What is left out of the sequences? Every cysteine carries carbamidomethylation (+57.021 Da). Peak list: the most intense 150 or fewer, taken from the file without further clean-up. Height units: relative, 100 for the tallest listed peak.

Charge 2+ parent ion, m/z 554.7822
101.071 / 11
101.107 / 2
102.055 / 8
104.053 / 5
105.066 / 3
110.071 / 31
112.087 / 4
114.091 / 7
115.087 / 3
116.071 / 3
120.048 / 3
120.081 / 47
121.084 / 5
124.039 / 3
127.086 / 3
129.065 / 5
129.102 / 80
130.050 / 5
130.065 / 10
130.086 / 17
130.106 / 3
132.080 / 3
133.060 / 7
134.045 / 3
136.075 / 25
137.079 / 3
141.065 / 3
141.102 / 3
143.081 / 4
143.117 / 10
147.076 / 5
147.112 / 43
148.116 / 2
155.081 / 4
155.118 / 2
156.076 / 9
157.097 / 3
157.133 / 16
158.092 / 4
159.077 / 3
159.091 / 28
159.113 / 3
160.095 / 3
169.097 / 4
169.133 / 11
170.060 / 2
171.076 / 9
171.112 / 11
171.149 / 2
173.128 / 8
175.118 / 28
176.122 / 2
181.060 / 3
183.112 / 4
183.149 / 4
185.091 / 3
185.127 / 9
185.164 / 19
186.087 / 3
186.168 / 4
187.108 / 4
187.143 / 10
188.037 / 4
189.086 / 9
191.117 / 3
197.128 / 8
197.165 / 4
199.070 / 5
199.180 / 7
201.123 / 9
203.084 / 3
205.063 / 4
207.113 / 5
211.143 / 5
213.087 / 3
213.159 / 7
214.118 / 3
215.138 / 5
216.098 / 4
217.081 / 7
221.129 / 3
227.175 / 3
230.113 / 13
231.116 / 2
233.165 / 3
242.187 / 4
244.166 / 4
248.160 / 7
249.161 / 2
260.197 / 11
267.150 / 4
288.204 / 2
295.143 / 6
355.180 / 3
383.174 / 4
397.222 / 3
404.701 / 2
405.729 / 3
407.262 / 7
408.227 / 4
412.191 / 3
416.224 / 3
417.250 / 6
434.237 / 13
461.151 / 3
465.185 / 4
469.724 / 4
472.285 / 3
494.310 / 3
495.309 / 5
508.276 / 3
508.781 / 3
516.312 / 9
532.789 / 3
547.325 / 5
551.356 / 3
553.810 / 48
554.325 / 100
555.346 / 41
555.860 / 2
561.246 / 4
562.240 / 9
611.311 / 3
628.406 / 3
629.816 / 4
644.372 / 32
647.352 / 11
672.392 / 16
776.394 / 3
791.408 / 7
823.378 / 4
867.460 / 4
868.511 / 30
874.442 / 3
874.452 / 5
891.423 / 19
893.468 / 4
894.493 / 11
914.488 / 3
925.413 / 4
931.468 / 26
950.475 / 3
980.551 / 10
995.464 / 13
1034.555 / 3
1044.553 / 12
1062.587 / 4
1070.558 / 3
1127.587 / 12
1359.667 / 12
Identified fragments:
147.112	y1
248.160	y2
434.237	y3
547.325	y4
644.372	y5
791.408	y6
469.724	y7++
995.464	y8
171.112	b2
465.185	b4
129.102	y1-H2O
130.086	y1-NH3
416.224	y3-H2O
874.442	y7-CH4SO
931.468	y8-CH4SO
143.117	a2
397.222	internal-PLW
101.107	immonium K
104.053	immonium M
159.091	immonium W
148.116	y1 iso1
160.095	immonium W iso1
249.161	y2 iso1
Suggested sequence: LGM(+15.99)M(+15.99)PLWTK
Est. probability: 0.99
Formula: C50H81N11O13S2; Calculated mass: 1107.5457 Da; Precursor error: +3.8 ppm; Backbone bonds with an ion: 8 of 8; Organism: Homo sapiens; Measured neutral mass: 1107.550 Da; Residues the ladder does not order: none

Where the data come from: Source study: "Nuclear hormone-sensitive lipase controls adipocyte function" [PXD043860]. The sample under study is from Homo sapiens. Protein digestion was performed with trypsin. Spectra were acquired on Q Exactive. These are deconvoluted peaks, so an ion of higher charge, the precursor included, can appear at its 1+ m/z.